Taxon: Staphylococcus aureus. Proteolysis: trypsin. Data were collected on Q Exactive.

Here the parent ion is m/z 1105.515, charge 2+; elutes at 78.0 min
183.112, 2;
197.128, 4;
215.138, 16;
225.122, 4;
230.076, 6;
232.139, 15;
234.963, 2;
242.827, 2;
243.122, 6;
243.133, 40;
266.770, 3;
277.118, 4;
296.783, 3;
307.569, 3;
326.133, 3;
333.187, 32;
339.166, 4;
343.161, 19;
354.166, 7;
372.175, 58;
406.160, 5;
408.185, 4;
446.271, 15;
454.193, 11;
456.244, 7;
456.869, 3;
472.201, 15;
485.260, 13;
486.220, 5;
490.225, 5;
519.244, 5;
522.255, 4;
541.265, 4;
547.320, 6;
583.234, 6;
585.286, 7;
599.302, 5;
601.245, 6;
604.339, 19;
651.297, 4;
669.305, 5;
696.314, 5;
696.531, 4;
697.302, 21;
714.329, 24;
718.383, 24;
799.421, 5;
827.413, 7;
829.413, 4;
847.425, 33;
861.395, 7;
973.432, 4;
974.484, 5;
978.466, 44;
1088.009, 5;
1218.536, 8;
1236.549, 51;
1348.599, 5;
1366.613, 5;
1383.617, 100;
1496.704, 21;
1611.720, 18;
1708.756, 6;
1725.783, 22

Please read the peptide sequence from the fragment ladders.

The neutral mass calculated from the precursor m/z 1105.515 and charge 2+ is 2209.015 Da.

We read the y series from the C-terminus, starting from water plus a proton (19.018):
y2 232.139: +213.121 = maybe G + R, or N + V; order not shown
y3 333.187: +101.048 = T
y4 446.271: +113.084 = L/I
y5 547.320: +101.049 = T
y6 604.339: +57.019 = G
y7 718.383: +114.044 = N
y8 847.425: +129.042 = E
y9 978.466: +131.041 = M
y11 1236.549: +258.083 = tentatively E + E
y12 1383.617: +147.068 = F
y13 1496.704: +113.087 = L/I
y14 1611.720: +115.016 = D
y15 1725.783: +114.063 = N
Remainder from the last y ion to MH+: 484.24 = an unread stretch

Take a proton (1.007) as the start and read the b series from the N-terminus:
b2 243.133: +242.126 = maybe E + L/I, or K + N; order not shown
b3 372.175: +129.042 = E
b4 485.260: +113.085 = L/I
b5 599.302: +114.042 = N
b6 714.329: +115.027 = D
b7 827.413: +113.084 = L/I
b8 974.484: +147.071 = F

From these steps alone: [242.126]ELNDLF[258.083]MENGTLT[213.121]. L stands for leucine or isoleucine, which have the same mass.

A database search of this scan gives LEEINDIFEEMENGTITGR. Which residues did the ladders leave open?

- LE: calculated 242.127, observed 242.126
- EE: calculated 258.085, observed 258.083
- GR: calculated 213.123, observed 213.121
Whole peptide: calculated 2209.021 Da, measured 2209.015.

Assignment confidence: 99%
Ion assignments: y12 (1383.617); b3 (372.175); y11 (1236.549); y9 (978.466); b2 (243.133); y8 (847.425); y3 (333.187); y7 (718.383); b6 (714.329); y15 (1725.783); y13 (1496.704); b6-NH3 (697.302); y6 (604.339); internal IND (343.161); y14 (1611.720); a2 (215.138); internal EIND (472.201); y4 (446.271); y2 (232.139); b4 (485.260); y11-H2O (1218.536); b7 (827.413); b3-H2O (354.166); internal INDI (456.244); y5 (547.320); internal ND (230.076); y15-NH3 (1708.756); b6-H2O (696.314); internal IFEE (519.244); b5 (599.302); internal FEE (406.160); a7 (799.421); b8 (974.484); internal NDIF (490.225); internal EEIN (486.220); b2-H2O (225.122); internal FE (277.118); y8-H2O (829.413)